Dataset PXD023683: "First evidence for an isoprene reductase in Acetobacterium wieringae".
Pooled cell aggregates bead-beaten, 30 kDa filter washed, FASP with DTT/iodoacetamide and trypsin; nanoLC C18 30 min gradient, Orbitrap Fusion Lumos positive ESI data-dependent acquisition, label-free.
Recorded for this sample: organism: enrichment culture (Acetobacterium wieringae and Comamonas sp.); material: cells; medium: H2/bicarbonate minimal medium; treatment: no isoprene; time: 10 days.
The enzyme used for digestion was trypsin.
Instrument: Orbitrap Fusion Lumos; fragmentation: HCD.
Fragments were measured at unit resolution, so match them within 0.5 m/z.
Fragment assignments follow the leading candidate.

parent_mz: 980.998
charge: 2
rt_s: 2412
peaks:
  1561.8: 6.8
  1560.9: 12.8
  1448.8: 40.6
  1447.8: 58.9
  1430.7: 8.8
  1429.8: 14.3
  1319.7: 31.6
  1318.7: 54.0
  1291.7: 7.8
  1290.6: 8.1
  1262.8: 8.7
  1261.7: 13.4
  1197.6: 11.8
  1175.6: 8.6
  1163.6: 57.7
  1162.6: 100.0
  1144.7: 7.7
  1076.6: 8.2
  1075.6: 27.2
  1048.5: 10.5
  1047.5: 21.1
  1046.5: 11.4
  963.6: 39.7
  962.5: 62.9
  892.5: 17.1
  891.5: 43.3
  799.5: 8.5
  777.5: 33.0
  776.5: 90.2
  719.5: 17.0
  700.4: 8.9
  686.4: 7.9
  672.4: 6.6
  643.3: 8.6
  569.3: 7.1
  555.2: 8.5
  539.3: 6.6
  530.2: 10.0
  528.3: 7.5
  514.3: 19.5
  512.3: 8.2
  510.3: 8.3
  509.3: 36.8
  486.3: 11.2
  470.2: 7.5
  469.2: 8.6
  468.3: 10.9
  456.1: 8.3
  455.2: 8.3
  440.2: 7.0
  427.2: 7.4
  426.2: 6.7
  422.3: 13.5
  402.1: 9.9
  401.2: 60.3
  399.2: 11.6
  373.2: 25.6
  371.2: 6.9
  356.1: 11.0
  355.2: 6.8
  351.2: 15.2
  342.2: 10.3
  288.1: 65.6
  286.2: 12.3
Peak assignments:
ion	m/z
b3	288.1
y3	351.2
a4	373.2
b4	401.2
b4 iso1	402.1
y4	422.3
a5	486.3
y5	509.3
y5 iso1	510.3
b5	514.3
b6	643.3
a7	672.4
b7	700.4
y7	719.5
y8	776.5
y8 iso1	777.5
b8	799.5
y9	891.5
y9 iso1	892.5
y10	962.5
y10 iso1	963.6
y11	1075.6
y11 iso1	1076.6
y12-H2O	1144.7
y12	1162.6
y12 iso1	1163.6
y13	1261.7
y13 iso1	1262.8
y14	1318.7
y14 iso1	1319.7
y15-H2O	1429.8
y15-H2O iso1	1430.7
y15	1447.8
y15 iso1	1448.8
y16	1560.9
y16 iso1	1561.8
Peptide call: N[+0.9840]GDLIEGVSLADGPISAGFK
Est. probability: 90%
PTMs: deamidation on N1
Elemental formula: C86H137N21O31
Calculated monoisotopic mass: 1959.9789 Da
Share of listed intensity explained: 80%
Cleavages seen: 14 of 19
Measured neutral mass: 1959.981 Da